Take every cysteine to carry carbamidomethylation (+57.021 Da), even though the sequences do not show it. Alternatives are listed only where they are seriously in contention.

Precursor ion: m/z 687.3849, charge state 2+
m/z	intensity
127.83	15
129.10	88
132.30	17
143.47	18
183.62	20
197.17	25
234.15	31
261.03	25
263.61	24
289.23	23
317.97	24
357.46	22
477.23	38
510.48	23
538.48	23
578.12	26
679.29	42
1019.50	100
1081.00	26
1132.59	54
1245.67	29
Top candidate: KLILNISDNESK
Confidence: confident, 99%
Modified residues: none
Chemical formula: C59H104N16O21
Calculated mass: 1372.7562 Da
Precursor mass error: -0.7 ppm
Share of listed intensity explained: 55%
Bond coverage: 6 of 11
Neutral mass: 1372.755 Da
Order not shown by the fragments: L4-I6, S7-D8, N9-E10, S11-K12
Identified fragments:
234.15,y2
477.23,y4
679.29,y6
1019.50,y9
1132.59,y10
1245.67,y11
129.10,y1-H2O

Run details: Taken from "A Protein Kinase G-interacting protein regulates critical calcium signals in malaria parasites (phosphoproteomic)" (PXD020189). The biological source of the sample is Plasmodium berghei ANKA. The sample: strain: ANKA. The proteins had been digested by trypsin. Which instrument? Orbitrap Fusion Lumos.